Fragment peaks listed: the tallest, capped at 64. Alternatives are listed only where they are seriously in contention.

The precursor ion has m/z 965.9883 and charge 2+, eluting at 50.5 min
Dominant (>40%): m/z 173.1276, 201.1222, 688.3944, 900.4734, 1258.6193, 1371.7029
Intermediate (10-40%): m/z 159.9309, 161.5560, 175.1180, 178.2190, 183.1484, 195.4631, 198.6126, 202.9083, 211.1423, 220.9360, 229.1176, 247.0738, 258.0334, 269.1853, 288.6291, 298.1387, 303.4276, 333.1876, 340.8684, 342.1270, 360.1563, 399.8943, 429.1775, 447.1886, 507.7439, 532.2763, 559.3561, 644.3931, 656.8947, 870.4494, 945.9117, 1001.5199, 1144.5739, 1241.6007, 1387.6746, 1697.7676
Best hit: SLMDLINE[Methyl]TPDEILGTR [highly likely, 90%]
Mods: methylation on E8 | Molecular formula: C82H139N21O30S | Precursor mass error: -5.0 ppm | Intensity explained: 64% | Cleavages seen: 11 of 16 | Source protein: Phosphohexomutase (Fjoh_0266, A5FNC2) | Location: 62-78 | Taxon: Flavobacterium johnsoniae | Observed mass: 1929.962 Da | Residues the ladder does not order: S1-L2, M3-D4, P10-D11, G15-T16
Peaks accounted for: a2 = 173.1276 | y1 = 175.1180 | b2 = 201.1222 | int. DL = 229.1176 | int. MD = 247.0738 | y3 = 333.1876 | int. PDE = 342.1270 | int. LMD = 360.1563 | b4-H2O = 429.1775 | b4 = 447.1886 | y5 = 559.3561 | y6 = 688.3944 | y8 = 900.4734 | y9 = 1001.5199 | y10 = 1144.5739 | y11-NH3 = 1241.6007 | y11 = 1258.6193 | y12 = 1371.7029

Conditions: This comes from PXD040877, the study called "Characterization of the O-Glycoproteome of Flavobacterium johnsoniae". The biological source of the sample is Flavobacterium johnsoniae UW101. Sample details: strain: UW101; material: soluble fraction; extract: SDS-PAGE gel bands, trypsin digest. The proteins had been digested by trypsin. MS instrument: Orbitrap Fusion Lumos.